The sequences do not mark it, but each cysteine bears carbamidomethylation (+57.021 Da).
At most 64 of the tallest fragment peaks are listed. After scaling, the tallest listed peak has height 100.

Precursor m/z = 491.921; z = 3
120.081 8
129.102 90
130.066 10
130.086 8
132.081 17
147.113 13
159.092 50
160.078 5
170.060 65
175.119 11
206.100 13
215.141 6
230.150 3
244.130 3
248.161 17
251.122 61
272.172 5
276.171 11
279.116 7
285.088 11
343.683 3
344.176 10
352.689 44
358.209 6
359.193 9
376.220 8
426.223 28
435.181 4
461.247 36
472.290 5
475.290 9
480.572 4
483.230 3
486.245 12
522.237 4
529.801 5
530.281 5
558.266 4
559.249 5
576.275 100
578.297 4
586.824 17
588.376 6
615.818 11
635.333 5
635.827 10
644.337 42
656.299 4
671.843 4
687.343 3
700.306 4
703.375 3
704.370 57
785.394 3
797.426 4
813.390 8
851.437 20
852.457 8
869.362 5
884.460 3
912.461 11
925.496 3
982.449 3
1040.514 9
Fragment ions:
mz,ion
147.113,y1 +K
248.161,y2 +T
376.220,y3 +Q
475.290,y4 +V
588.376,y5 +I
472.290,y8++ +RAQ
529.801,y9++ +D
586.824,y10++ +N
644.337,y11++ +D
129.102,y1-H2O
130.086,y1-NH3
230.150,y2-H2O
358.209,y3-H2O
359.193,y3-NH3
635.333,y11-H2O++
635.827,y11-NH3++
869.362,b7-NH3
435.181,b7-NH3++
982.449,b8-NH3
486.245,precursor-NH3+++
159.092,immonium W
Interpretation: WDNDRAQIVQTK
How sure: 99%
Mods: none
Bond coverage: 9 of 11
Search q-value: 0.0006
Precursor neutral mass: 1472.741 Da
Order taken from the database: R5-Q7

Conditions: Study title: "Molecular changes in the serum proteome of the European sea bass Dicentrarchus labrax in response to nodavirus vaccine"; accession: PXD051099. Species: Dicentrarchus labrax. Sample conditions: material: blood serum. Proteins were cut into peptides with trypsin. The instrument in this experiment was Orbitrap Exploris 480.